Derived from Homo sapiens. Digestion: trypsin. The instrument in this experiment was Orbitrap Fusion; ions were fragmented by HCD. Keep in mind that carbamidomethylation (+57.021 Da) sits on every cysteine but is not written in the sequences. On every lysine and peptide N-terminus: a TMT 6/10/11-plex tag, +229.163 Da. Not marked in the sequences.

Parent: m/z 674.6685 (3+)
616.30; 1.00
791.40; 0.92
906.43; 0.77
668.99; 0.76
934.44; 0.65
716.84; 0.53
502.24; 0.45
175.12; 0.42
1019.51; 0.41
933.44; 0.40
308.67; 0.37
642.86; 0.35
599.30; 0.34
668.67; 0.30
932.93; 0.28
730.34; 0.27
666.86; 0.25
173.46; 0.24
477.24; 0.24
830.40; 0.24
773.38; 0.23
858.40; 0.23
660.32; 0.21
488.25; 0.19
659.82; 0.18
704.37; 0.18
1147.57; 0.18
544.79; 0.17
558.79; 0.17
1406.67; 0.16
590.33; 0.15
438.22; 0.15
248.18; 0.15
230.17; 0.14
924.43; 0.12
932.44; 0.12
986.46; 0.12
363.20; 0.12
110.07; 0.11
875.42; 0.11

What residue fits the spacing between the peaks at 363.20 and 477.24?
The spacing comes out at 114.04. That corresponds to asparagine (N), residue mass 114.04.

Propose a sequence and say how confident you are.
DRDMQQLDSNLNSTR
Estimated confidence: 0.99

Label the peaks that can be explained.
b8++ (616.30) | y7 (791.40) | y8 (906.43) | p-NH3+++ (668.99) | b10++ (716.84) | b6++ (502.24) | y1 (175.12) | y9 (1019.51) | b3++ (308.67) | b3-NH3 (599.30) | p-H2O+++ (668.67) | b4-NH3 (730.34) | y4 (477.24) | b12++ (830.40) | b11++ (773.38) | b5-NH3 (858.40) | b9++ M+1 (660.32) | b9++ (659.82) | y6 (704.37) | y10 (1147.57) | b7++ (558.79) | y12 (1406.67) | y5 (590.33) | b5++ (438.22) | tag ion (230.17) | b6-NH3 (986.46) | y3 (363.20) | b5 (875.42)